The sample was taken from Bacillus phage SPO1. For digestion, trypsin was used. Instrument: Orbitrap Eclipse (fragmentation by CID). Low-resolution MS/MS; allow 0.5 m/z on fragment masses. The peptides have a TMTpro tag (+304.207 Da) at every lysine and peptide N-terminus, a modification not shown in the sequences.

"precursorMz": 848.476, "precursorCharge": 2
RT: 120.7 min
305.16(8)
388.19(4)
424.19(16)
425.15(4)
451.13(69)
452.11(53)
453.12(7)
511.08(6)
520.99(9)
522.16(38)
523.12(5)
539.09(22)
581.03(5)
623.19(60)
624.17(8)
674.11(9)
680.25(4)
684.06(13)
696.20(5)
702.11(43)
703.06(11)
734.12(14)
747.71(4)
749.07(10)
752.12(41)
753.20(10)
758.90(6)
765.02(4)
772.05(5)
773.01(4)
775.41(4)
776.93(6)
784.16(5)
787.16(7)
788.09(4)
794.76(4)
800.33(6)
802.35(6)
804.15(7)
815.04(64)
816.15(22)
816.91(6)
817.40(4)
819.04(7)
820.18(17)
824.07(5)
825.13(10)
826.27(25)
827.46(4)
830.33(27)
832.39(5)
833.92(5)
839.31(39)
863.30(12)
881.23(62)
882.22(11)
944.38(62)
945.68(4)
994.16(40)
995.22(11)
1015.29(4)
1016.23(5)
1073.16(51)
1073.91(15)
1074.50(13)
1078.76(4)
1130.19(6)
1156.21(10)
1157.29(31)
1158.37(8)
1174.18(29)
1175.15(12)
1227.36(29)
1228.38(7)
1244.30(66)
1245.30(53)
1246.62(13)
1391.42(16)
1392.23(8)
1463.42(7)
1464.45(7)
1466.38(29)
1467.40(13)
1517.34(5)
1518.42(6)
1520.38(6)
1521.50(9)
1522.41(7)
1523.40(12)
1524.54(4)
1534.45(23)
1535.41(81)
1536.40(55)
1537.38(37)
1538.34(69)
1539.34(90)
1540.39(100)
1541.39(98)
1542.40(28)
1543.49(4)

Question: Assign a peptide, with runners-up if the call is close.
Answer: FSYIEETAK
Reliability: 99%

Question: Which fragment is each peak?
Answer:
| m/z | ion |
|---|---|
| 451.13 | y1 |
| 1244.30 | y8 |
| 815.04 | b4 |
| 944.38 | b5 |
| 881.23 | y5 |
| 623.19 | y3 |
| 1073.16 | b6 |
| 702.11 | b3 |
| 752.12 | y4 |
| 994.16 | y6 |
| 839.31 | parent-18^2 |
| 522.16 | y2 |
| 1157.29 | y7 |
| 1174.18 | b7 |
| 1227.36 | b8-18 or y8-17 |
| 539.09 | b2 |
| 816.15 | b4 M+1 |
| 734.12 | y4-18 |
| 684.06 | b3-18 |
| 1175.15 | b7 M+1 |
| 703.06 | b3 M+1 |
| 882.22 | y5 M+1 |
| 995.22 | y6 M+1 |
| 753.20 | y4 M+1 |
| 1156.21 | b7-18 |
| 520.99 | b2-18 |
| 674.11 | a3 |
| 1158.37 | y7 M+1 |
| 624.17 | y3 M+1 |
| 787.16 | a4 |
| 511.08 | a2 |
| 523.12 | y2 M+1 |

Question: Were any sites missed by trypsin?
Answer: Missed sites: 0.